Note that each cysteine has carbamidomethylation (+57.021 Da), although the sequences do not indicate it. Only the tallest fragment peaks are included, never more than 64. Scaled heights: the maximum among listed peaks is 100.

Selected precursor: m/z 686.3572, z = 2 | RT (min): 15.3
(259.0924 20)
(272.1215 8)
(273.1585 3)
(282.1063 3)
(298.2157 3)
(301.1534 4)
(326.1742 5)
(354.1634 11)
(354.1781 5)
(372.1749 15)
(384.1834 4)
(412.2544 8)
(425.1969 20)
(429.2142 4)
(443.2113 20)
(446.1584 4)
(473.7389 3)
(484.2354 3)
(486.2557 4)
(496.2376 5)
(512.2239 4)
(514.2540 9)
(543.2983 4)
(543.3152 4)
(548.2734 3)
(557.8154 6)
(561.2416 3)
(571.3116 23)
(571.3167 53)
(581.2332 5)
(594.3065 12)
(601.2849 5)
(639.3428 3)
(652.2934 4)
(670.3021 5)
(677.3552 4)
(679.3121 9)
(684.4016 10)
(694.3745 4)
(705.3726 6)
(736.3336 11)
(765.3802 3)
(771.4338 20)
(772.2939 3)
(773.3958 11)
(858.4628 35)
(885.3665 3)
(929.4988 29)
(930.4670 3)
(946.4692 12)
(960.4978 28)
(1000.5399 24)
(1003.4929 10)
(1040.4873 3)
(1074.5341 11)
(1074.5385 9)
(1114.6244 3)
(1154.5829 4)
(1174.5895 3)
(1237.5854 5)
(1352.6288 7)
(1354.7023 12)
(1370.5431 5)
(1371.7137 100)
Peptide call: EEIAASSLPEAVR, firm, 99%
Modified residues: none
Molecular formula: C58H98N16O22
Calculated monoisotopic mass: 1370.7042 Da
Bonds covered: 7 of 12
Protein: Uncharacterized protein (Amuc_1409, B2UKV9)
Annotation:
* 1371.7137 = p
* 571.3167 = y5
* 858.4628 = y8
* 929.4988 = y9
* 1000.5399 = y10
* 259.0924 = b2
* 425.1969 = b4-H2O
* 443.2113 = b4
* 771.4338 = y7
* 372.1749 = b3
* 354.1634 = b3-H2O
* 684.4016 = y6
* 514.2540 = b5
* 670.3021 = b7-H2O
* 496.2376 = b5-H2O
* 601.2849 = b6
* 486.2557 = a5
* 677.3552 = p-H2O++
Further peaks fit a co-eluting peptide: AILNPSAGTELTGK, charge 2, m/z 686.37; its peaks: b4 412.2544, y7 705.3726, y10 960.4978, y11 1074.5385

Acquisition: The sample analysed here came from Akkermansia muciniphila ATCC BAA-835. Proteolysis was carried out with trypsin. What were the spectra measured on? timsTOF Pro.